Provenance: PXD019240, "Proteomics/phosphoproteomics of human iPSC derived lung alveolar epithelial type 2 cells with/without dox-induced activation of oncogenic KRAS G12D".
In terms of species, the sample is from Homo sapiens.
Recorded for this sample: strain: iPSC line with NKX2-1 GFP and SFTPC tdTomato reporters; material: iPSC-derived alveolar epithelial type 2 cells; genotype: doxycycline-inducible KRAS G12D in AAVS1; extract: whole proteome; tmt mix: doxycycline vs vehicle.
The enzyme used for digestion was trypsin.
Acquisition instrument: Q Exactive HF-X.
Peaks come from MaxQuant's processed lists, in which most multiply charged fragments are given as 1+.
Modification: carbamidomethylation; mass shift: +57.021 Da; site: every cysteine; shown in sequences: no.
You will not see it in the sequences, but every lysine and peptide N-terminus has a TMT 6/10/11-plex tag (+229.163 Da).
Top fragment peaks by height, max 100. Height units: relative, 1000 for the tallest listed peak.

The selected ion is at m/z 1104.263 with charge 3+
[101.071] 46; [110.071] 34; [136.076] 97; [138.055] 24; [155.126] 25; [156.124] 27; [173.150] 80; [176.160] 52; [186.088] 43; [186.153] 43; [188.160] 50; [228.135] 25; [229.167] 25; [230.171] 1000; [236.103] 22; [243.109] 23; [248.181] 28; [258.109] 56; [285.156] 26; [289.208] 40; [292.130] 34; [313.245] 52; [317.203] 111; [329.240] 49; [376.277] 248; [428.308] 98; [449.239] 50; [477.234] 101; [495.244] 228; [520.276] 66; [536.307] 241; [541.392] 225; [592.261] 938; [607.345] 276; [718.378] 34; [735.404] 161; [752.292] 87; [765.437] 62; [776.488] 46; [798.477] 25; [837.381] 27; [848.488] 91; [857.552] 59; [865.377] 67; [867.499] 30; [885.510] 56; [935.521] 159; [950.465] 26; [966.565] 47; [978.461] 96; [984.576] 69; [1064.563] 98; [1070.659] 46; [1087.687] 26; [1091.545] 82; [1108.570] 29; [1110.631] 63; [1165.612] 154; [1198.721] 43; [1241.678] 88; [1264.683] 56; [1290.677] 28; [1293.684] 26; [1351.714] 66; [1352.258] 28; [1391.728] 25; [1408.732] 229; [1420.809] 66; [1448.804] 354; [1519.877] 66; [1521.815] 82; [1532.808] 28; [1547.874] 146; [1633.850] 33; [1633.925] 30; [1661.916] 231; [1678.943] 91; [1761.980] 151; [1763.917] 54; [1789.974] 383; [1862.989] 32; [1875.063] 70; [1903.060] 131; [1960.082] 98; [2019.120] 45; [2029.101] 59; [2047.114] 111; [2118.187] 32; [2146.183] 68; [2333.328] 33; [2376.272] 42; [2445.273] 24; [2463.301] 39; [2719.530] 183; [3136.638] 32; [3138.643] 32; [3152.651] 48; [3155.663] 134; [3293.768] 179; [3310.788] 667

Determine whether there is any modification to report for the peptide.
Yes, as follows: deamidation on N3.

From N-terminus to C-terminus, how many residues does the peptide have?
23 residues.

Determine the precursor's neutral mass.
Applying (m/z − 1.00728) × 3 yields 3309.767 Da.

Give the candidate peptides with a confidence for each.
SCN(+0.98)CLLLKVNQIGSVTESLQACK - 99%

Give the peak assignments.
376.277: y1, 536.307: y2, 607.345: y3, 735.404: y4, 848.488: y5, 935.521: y6, 1064.563: y7, 1165.612: y8, 1264.683: y9, 1351.714: y10, 1408.732: y11, 1521.815: y12, 1763.917: y14, 1862.989: y15, 1110.631: y16²⁺, 2333.328: y17, 2719.530: y20, 317.203: b1, 477.234: b2, 592.261: b3, 752.292: b4, 865.377: b5, 978.461: b6, 1091.545: b7, 1448.804: b8, 1547.874: b9, 1661.916: b10, 1789.974: b11, 1903.060: b12, 1960.082: b13, 2047.114: b14, 2146.183: b15, 2376.272: b17, 2463.301: b18, 718.378: y4-NH3, 765.437: b9-H2O²⁺, 2029.101: b14-H2O, 289.208: a1, 449.239: a2, 837.381: a5, 950.465: a6, 1420.809: a8, 1519.877: a9, 1633.925: a10, 1761.980: a11, 1875.063: a12, 2019.120: a14, 2118.187: a15, 3310.788: precursor, 243.109: int NQ, 101.071: Imm-Q, 230.171: cleaved tag